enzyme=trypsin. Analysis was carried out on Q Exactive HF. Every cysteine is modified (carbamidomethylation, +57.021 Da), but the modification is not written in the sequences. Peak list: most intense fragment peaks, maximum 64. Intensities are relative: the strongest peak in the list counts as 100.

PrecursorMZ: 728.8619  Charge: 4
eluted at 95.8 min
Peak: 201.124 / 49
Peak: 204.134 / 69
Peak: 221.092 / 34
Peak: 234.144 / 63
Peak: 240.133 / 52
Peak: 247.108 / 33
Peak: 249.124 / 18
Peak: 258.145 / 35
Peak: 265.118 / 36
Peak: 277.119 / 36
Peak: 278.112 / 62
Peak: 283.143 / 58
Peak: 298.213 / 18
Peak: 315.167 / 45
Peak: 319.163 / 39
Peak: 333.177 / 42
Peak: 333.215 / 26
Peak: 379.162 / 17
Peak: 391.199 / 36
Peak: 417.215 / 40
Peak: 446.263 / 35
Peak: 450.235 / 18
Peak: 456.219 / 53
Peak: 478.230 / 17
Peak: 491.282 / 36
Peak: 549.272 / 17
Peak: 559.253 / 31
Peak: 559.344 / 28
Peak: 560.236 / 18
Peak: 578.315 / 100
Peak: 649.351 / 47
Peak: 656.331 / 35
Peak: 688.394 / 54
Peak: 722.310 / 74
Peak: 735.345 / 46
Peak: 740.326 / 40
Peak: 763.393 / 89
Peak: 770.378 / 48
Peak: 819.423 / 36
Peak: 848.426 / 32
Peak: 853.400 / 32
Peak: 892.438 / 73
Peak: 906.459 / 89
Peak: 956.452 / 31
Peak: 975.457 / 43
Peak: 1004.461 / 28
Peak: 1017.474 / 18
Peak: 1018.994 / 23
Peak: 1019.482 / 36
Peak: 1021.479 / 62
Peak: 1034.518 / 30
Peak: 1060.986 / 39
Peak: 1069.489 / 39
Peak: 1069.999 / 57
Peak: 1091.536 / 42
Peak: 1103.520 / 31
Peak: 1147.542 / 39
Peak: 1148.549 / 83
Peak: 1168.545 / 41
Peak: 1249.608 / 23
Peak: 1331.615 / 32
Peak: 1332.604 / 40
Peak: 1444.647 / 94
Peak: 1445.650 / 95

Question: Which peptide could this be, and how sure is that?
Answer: VVVTGYGVTSPIGHTPEDFWNSLHDGK
Estimated confidence: very high

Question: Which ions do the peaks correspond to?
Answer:
ion	m/z
y12 13C	1445.650
y12	1444.647
y2	204.134
internal GYG	278.112
y19^2 13C	1069.999
y4	456.219
internal VTG-18	240.133
y7	770.378
internal NSL	315.167
y17^2	975.457
y19-17^2	1060.986
y3	319.163
y19^2	1069.489
y21^2	1147.542
y6	656.331
internal VTG	258.145
y9	1103.520
y8	956.452
b3	298.213
internal TGYG	379.162

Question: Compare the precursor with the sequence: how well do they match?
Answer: By calculation the m/z is 728.8608, which means an error of +1.5 ppm.